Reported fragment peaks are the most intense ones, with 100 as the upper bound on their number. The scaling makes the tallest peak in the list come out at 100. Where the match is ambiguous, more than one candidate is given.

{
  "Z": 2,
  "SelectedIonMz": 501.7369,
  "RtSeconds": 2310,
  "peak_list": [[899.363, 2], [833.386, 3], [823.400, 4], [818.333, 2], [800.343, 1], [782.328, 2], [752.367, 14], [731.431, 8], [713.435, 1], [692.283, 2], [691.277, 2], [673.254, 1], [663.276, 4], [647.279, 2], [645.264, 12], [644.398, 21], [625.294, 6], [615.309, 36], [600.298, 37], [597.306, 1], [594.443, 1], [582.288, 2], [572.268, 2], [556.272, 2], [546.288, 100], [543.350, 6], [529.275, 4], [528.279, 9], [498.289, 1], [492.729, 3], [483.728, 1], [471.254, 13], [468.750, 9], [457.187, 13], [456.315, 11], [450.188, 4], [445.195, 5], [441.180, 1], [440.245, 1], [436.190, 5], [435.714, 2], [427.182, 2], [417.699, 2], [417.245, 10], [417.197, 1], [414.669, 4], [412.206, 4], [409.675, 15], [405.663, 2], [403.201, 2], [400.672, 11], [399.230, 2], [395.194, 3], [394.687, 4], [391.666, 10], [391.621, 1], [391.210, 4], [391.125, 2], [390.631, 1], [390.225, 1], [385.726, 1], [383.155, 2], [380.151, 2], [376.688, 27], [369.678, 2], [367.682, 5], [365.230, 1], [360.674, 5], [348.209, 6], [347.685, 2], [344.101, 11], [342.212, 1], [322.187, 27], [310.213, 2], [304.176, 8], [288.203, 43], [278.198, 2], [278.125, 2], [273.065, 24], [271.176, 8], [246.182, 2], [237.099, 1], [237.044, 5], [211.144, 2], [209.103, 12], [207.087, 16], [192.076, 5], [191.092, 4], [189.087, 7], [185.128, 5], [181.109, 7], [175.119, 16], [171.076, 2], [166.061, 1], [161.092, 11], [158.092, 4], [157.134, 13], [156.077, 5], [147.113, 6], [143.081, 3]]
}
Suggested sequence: LAHC(diox)EELR
Estimated probability: 90%
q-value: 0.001
Observed mass: 1001.459 Da
Residues whose order the peaks leave open: none
Fragment matches: 546.29 is y(4), 288.20 is y(2), 322.19 is b(3), 273.07 is internal-HC(diox), 175.12 is y(1), 409.68 is y(6)^2, 157.13 is a(2), 457.19 is b(4), 209.10 is internal-AH, 344.10 is internal-AHC(diox), 400.67 is y(6)-18^2, 417.25 is y(3), 528.28 is y(4)-18, 271.18 is y(2)-17, 304.18 is b(3)-18, 181.11 is internal-AH-28, 185.13 is b(2), 445.20 is y(7)^2, 436.19 is y(7)-18^2, 663.28 is y(5)-18, 158.09 is y(1)-17, 492.73 is p-18^2, 399.23 is y(3)-18, 800.34 is y(6)-18

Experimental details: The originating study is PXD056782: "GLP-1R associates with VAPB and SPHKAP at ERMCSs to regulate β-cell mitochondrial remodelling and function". The sample was obtained from Rattus norvegicus. The sample: material: beta cell line (insulinoma cells); extract: anti-FLAG co-immunoprecipitate, on-bead tryptic digest. enzyme=trypsin. MS instrument: Q Exactive | fragmentation: HCD.